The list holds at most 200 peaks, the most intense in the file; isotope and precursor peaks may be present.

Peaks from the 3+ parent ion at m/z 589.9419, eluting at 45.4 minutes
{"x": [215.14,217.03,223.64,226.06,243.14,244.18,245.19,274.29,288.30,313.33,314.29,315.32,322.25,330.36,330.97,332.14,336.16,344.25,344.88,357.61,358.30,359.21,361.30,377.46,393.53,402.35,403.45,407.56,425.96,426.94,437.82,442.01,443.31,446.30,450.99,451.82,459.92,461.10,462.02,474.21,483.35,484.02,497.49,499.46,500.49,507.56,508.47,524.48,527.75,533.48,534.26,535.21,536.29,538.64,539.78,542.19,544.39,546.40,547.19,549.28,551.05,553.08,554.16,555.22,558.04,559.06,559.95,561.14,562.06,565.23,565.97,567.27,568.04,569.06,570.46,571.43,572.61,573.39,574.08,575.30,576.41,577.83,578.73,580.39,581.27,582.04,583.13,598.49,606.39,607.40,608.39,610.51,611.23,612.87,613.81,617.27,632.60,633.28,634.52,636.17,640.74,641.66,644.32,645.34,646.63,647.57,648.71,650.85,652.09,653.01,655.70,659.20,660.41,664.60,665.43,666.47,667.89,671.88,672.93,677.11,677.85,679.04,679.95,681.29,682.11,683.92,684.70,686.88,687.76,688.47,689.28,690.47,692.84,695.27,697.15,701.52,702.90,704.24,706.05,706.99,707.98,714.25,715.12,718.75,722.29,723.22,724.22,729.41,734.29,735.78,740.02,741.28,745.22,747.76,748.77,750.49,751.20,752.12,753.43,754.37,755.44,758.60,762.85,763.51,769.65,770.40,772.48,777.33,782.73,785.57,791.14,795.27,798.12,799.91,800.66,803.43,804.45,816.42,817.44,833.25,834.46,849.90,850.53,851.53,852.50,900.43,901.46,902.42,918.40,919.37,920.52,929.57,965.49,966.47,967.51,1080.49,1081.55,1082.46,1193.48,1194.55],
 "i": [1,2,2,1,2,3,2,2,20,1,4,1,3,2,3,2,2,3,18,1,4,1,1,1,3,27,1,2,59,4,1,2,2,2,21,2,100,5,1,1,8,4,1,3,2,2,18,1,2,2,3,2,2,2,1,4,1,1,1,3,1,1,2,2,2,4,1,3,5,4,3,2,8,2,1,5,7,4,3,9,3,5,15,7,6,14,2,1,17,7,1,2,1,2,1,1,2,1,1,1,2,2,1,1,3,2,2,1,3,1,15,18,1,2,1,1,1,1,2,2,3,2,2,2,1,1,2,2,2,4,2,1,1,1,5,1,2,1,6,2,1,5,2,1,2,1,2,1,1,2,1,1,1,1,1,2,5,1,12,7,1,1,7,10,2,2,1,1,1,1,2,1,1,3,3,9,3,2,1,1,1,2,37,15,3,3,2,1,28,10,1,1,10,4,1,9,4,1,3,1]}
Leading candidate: HGHNELDDPFFTNPK
P(correct): 0.99
Theoretical neutral mass: 1766.8012 Da | Error: +1.5 ppm | Intensity explained: 57% | Bonds covered: 10 of 14 | Neutral mass: 1766.804 Da | Residues the ladder does not order: H1-N4, P14-K15
Fragment matches:
  244.18 y(2)
  358.30 y(3)
  606.39 y(5)
  753.43 y(6)
  850.53 y(7)
  425.96 y(7) 2+
  965.49 y(8)
  483.35 y(8) 2+
  1080.49 y(9)
  446.30 b(4)
  575.30 b(5)
  288.30 b(5) 2+
  688.47 b(6)
  344.88 b(6) 2+
  803.43 b(7)
  402.35 b(7) 2+
  918.40 b(8)
  459.92 b(8) 2+
  508.47 b(9) 2+
  582.04 b(10) 2+
  655.70 b(11) 2+
  762.85 b(13) 2+
  900.43 b(8)-H2O
  450.99 b(8)-H2O 2+
  359.21 y(3) isotope
  576.41 b(5) isotope
  607.40 y(5) isotope
  689.28 b(6) isotope
  754.37 y(6) isotope
  804.45 b(7) isotope
  851.53 y(7) isotope
  901.46 b(8)-H2O isotope
  919.37 b(8) isotope
  966.47 y(8) isotope
  1081.55 y(9) isotope

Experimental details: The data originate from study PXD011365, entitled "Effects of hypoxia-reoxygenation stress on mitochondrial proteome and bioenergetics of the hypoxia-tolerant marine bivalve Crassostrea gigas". Sample: Magallana gigas. Sample details: material: gill mitochondria. For digestion, trypsin was used. The peptide ions were fragmented by CID. MS2 resolution: low (0.5 m/z tolerance).